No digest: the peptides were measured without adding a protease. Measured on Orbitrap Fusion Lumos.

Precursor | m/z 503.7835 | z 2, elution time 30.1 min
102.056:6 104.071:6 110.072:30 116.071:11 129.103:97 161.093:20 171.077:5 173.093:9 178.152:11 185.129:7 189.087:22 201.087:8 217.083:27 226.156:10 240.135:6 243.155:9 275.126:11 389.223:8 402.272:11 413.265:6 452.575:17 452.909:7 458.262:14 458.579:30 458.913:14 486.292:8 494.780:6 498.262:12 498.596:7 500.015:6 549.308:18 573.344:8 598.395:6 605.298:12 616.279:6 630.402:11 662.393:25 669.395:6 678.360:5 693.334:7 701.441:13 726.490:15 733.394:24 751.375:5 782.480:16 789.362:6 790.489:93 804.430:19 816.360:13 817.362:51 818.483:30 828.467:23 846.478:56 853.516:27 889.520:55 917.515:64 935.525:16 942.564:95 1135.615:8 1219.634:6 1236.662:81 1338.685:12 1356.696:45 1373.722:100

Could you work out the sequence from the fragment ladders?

The uncharged mass of the precursor at m/z 503.7835 (2+) is 1005.552 Da.

y ladder as read from the C-terminus, with water plus a proton (19.018) as the base:
y2 161.093: +142.075 = perhaps A + A
y4 402.272: +241.179 = a gap consistent with K + L/I
y5 549.308: +147.036 = M(+15.99)
y6 662.393: +113.085 = L/I
y7 790.489: +128.096 = K
Whole peptide (MH+) minus the last y ion: 216.07 = a gap consistent with D + T, or E + S

Take a proton (1.007) as the start and read the b series from the N-terminus:
b2 217.083: +216.076 = a gap consistent with C + L/I, or D + T, or E + S
b4 458.262: +241.179 = a gap consistent with K + L/I
b5 605.298: +147.036 = M(+15.99)
b6 733.394: +128.096 = K
b7 846.478: +113.084 = L/I
b8 917.515: +71.037 = A
Delta (MH+ - H2O - last b): 71.03 = A

From these steps alone: [gap 216.076]KLM[+15.9949]KLAA. Mass does not tell L from I, so L stands for either.

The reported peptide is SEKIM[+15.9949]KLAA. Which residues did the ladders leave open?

- SE: calculated 216.075, observed 216.076
The whole peptide comes to 1005.553 Da, against 1005.552 measured.

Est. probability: 99%
Explained peaks:
Imm-E	102.056
y2	161.093
a2	189.087
b2	217.083
internal KIM[+15.9949]	389.223
y4	402.272
b4	458.262
prec-H2O^2+	494.780
y5	549.308
y6-CH4SO	598.395
b5	605.298
y6	662.393
b6-CH4SO	669.395
y7-CH4SO	726.490
b6	733.394
b7-CH4SO	782.480
y7	790.489
a7	818.483
b7-H2O	828.467
b7	846.478
b8-CH4SO	853.516
a8	889.520
b8	917.515